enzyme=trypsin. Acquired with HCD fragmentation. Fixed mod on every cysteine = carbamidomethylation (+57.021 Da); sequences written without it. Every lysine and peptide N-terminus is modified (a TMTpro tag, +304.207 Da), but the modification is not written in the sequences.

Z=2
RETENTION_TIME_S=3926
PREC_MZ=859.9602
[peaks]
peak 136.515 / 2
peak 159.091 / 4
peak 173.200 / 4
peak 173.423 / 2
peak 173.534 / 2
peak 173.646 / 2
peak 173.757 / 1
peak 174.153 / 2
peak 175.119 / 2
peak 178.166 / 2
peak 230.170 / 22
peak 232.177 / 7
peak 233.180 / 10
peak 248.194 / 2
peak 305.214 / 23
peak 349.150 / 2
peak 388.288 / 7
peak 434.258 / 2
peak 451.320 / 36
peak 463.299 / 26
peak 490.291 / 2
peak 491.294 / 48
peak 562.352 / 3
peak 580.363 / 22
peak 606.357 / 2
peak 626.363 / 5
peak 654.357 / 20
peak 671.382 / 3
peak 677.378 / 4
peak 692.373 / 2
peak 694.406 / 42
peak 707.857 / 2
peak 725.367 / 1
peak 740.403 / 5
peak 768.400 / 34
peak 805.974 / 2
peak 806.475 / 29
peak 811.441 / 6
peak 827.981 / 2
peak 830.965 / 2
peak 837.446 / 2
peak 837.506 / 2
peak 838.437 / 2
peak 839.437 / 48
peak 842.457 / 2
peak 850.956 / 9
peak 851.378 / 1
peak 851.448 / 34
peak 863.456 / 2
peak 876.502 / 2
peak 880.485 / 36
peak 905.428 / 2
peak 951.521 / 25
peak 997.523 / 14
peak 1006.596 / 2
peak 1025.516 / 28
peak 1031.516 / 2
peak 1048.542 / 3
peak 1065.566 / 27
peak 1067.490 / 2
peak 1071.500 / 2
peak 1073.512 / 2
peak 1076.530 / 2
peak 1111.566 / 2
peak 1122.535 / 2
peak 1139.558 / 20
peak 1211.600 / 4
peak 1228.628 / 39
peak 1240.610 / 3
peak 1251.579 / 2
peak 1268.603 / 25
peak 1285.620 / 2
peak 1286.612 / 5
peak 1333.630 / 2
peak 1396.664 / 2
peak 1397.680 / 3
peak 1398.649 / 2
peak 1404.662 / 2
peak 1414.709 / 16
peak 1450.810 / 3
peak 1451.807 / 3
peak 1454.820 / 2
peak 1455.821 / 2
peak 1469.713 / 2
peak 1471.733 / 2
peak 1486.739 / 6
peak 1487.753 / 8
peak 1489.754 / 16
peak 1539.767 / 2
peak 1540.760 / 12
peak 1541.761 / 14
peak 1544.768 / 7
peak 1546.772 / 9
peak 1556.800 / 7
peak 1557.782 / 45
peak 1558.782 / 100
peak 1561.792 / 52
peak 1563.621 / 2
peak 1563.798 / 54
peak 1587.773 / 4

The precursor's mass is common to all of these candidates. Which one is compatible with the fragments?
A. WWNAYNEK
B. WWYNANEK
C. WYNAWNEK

Choose C, WYNAWNEK. b and y ion matches: 9 for A, 9 for B and 14 for C.

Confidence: 99%
Labelled peaks:
y1 451.32
y2 580.36
y3 694.41
y4 880.49
y5 951.52
y6 1065.57
y7 1228.63
b1 491.29
b2 654.36
b3 768.40
b4 839.44
b5 1025.52
b6 1139.56
b7 1268.60
y2-H2O 562.35
y3-NH3 677.38
y4-NH3 863.46
y6-NH3 1048.54
y7-NH3 1211.60
b6-NH3 1122.54
b7-NH3 1251.58
a1 463.30
a2 626.36
a3 740.40
a4 811.44
a5 997.52
a6 1111.57
a7 1240.61
p-H2O^2 850.96
p-NH3^2 851.45
int. YNA 349.15
imm(W) 159.09
intact tag 305.21